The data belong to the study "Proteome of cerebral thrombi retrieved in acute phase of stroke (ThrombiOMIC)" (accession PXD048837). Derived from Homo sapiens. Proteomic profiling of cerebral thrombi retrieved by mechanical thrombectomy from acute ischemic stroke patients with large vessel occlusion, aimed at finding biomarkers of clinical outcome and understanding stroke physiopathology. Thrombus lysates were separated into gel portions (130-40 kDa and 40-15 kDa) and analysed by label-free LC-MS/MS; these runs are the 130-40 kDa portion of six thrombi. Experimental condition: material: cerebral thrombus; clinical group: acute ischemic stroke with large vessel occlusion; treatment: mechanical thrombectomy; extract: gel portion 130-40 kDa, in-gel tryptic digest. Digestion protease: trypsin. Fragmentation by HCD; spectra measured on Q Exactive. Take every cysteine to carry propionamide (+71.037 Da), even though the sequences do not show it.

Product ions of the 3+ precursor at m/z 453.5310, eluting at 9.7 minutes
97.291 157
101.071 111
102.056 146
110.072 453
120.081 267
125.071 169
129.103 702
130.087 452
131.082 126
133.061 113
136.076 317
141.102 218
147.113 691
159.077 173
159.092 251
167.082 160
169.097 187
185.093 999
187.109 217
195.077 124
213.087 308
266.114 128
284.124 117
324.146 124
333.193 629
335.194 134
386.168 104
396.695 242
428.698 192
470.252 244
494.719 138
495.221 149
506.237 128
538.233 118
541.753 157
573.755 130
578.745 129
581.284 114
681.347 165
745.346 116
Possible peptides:
1. DPASDQM(+15.99)QHWK 99%
Mods: oxidation on M7
Calculated mass: 1357.5721 Da
Intensity explained: 78%
Bond coverage: 7 of 10
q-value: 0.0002
Protein match: Catalase (CAT, P04040)
Position in protein: 6-16
Species: Homo sapiens
Stretches of unproven order: D1-P2, D5-Q6, M7-Q8
Interpreted peaks:
101.07	immonium Q
110.07	immonium H
129.10	y1-H2O
130.09	y1-NH3
131.08	int(AS-CO)
141.10	int(PA-CO)
147.11	y1
159.08	int(AS)
159.09	immonium W
169.10	int(PA)
185.09	a2
195.08	b2-H2O
213.09	b2
266.11	b3-H2O
284.12	b3
324.15	int(HW)
333.19	y2
428.70	y6-NH3++
470.25	y3
494.72	y7++
495.22	y7++ iso1
506.24	y8-CH4SO++
538.23	y8++
541.75	y9-CH4SO++
573.76	y9++
581.28	y4-NH3
681.35	y5-CH4SO
745.35	y5